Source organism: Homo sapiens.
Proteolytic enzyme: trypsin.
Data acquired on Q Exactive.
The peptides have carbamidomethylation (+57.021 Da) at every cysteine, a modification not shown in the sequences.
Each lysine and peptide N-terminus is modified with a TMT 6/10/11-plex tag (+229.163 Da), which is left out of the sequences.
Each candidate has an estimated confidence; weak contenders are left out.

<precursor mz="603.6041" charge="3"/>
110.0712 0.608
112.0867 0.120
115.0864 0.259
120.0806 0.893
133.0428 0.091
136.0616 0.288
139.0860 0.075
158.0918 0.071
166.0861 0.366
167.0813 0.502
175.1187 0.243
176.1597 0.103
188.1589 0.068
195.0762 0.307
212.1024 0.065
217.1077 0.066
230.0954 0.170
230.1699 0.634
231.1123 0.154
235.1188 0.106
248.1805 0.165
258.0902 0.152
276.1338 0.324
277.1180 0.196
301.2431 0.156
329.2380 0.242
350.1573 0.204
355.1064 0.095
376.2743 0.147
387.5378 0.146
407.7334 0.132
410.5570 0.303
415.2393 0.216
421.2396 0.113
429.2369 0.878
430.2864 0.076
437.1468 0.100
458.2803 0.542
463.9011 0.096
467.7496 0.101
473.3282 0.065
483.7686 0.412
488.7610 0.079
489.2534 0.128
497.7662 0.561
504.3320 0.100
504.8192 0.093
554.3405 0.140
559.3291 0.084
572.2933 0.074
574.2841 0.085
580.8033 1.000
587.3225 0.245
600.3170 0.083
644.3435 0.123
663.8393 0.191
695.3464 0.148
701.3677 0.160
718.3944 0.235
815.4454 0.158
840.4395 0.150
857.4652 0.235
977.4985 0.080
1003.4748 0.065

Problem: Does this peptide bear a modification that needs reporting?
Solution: The answer is yes: phosphorylation on S9.

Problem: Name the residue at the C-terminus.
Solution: Phenylalanine, written F.

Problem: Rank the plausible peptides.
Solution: VEEGGRHPS[Phospho]PCQF 99%

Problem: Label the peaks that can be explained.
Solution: 166.0861 (y1), 329.2380 (b1), 458.2803 (b2), 587.3225 (b3), 644.3435 (b4), 701.3677 (b5), 857.4652 (b6), 429.2369 (b6^2), 497.7662 (b7^2), 276.1338 (y2-H2O), 277.1180 (y2-NH3), 437.1468 (y3-NH3), 840.4395 (b6-NH3), 977.4985 (b7-NH3), 488.7610 (b7-H2O^2), 489.2534 (b7-NH3^2), 580.8033 (b9-H3PO4^2), 301.2431 (a1), 430.2864 (a2), 559.3291 (a3), 230.0954 (internal-PC-CO), 235.1188 (internal-HP), 258.0902 (internal-PC), 110.0712 (imm H), 112.0867 (imm R-NH3), 120.0806 (imm F), 133.0428 (imm C(cam)), 230.1699 (tag ion)